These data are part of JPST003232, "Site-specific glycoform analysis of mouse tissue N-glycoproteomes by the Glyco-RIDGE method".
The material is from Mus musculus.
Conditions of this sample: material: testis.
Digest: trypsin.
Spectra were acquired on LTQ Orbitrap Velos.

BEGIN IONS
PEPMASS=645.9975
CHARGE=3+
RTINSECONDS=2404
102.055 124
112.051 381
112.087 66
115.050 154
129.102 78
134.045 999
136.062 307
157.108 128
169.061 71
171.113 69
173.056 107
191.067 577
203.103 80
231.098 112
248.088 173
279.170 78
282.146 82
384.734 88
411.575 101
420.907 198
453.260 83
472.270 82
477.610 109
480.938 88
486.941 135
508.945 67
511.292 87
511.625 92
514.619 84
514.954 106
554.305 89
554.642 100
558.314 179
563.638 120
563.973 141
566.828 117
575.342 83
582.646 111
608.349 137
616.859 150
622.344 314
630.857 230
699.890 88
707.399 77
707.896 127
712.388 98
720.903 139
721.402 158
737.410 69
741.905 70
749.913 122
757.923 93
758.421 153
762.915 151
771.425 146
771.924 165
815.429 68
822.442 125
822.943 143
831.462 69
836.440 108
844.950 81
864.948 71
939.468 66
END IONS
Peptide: RPFRPRPPQQPTTEGGD, probability 75% or something else, probability 25%
Labelled peaks: {"102.055": "Imm-E", "112.087": "Imm-R-NH3", "115.050": "internal GG", "134.045": "y1", "173.056": "y2-H2O", "191.067": "y2", "203.103": "internal TT", "231.098": "internal TE", "248.088": "y3", "279.170": "b4++", "558.314": "b9-NH3++", "566.828": "b9++", "622.344": "b10-NH3++", "630.857": "b10++", "720.903": "b12-H2O++", "721.402": "b12-H2O++ M+1", "771.425": "b13-H2O++", "771.924": "b13-NH3++", "836.440": "b14-NH3++", "844.950": "b14++", "864.948": "b15-NH3++"}